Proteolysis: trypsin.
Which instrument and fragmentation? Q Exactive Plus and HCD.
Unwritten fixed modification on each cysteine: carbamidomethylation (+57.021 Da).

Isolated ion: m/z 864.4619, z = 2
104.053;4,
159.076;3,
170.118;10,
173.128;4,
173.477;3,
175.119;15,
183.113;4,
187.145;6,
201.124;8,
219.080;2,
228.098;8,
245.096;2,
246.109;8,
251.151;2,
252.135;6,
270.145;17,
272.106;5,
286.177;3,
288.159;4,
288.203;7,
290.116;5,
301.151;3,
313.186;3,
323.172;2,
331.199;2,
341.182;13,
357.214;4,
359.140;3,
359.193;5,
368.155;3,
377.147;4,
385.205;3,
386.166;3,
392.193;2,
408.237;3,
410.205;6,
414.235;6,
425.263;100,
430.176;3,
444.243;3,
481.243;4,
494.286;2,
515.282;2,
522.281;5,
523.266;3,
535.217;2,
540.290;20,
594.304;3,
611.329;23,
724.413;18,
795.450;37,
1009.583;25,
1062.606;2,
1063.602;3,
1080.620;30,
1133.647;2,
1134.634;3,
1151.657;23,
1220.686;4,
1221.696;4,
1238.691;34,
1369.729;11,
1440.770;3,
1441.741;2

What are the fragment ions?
[(104.053, "Imm-M"), (159.076, "SA internal"), (173.128, "a2+"), (175.119, "y1+"), (183.113, "b2-H2O+"), (201.124, "b2+"), (219.080, "MS internal"), (228.098, "SSA-H2O internal"), (246.109, "SSA internal"), (251.151, "HI internal"), (270.145, "b3-H2O+"), (272.106, "SAM-H2O internal"), (286.177, "AK(hib) internal"), (288.159, "b3+"), (288.203, "y2+"), (290.116, "SAM internal"), (331.199, "a4+"), (341.182, "b4-H2O+"), (357.214, "AAK(hib) internal"), (359.193, "b4+"), (377.147, "SSAM internal"), (408.237, "y3-NH3+"), (425.263, "y3+"), (522.281, "y4-H2O+"), (523.266, "y4-NH3+"), (540.290, "y4+"), (594.304, "y5-NH3+"), (611.329, "y5+"), (724.413, "y6+"), (795.450, "y7+"), (1009.583, "y8+"), (1062.606, "y9-H2O+"), (1063.602, "y9-NH3+"), (1080.620, "y9+"), (1133.647, "y10-H2O+"), (1134.634, "y10-NH3+"), (1151.657, "y10+"), (1220.686, "y11-H2O+"), (1221.696, "y11-H2O+ M+1"), (1238.691, "y11+"), (1369.729, "y12+"), (1440.770, "y13+")]

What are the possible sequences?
{"LSSAMSAAK(hib)AIADHIR": 0.90}

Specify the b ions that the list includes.
b2, b3 and b4.